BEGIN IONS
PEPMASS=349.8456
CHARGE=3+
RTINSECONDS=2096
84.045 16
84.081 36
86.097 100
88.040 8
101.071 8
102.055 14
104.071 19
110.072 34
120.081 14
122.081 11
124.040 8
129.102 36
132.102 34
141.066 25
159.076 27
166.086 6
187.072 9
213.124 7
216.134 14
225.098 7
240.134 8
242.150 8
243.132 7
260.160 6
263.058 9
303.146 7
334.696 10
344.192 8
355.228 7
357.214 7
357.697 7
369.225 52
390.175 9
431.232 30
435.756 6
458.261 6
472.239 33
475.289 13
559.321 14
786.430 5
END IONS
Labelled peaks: y1 +F = 166.09 | y2 +H = 303.15 | y3 +S = 390.18 | y7^2 = 431.23 | b2 +GE = 187.07 | y4-H2O^2 = 243.13 | a2 = 159.08 | Imm-E-H2O = 84.05 | Imm-L/I = 86.10 | Imm-E = 102.06 | Imm-H = 110.07 | Imm-F = 120.08
Top hit: GETRTISHF (fairly high)
Modified residues: none
Monoisotopic mass: 1046.5145 Da
Share of listed intensity explained: 40%
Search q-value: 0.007
Source protein: Tyrosine-protein phosphatase non-receptor type 2 (PTPN2, P17706)
Position in protein: 167-175
Protein's organism: Homo sapiens
Observed mass: 1046.515 Da
Order not shown by the fragments: G1-E2, T3-I6
Probable co-eluting peptide: KEVDVSKQL (3+, m/z 349.20): y1 = 132.10 | y2 = 260.16 | b3 = 357.21 | b4 = 472.24 | y4 = 475.29 | b7 = 786.43

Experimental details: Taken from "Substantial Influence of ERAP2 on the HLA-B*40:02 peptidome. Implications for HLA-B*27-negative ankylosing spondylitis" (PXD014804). Sample source (organism): Homo sapiens. Experimental condition: strain: HMy2.C1R transfected with HLA-B*40:02; material: B lymphoblastoid cells; extract: HLA class I-bound peptides (W6/32 immunoaffinity, acid elution). The samples were not digested with a protease. Instrument = Q Exactive; fragmentation = HCD.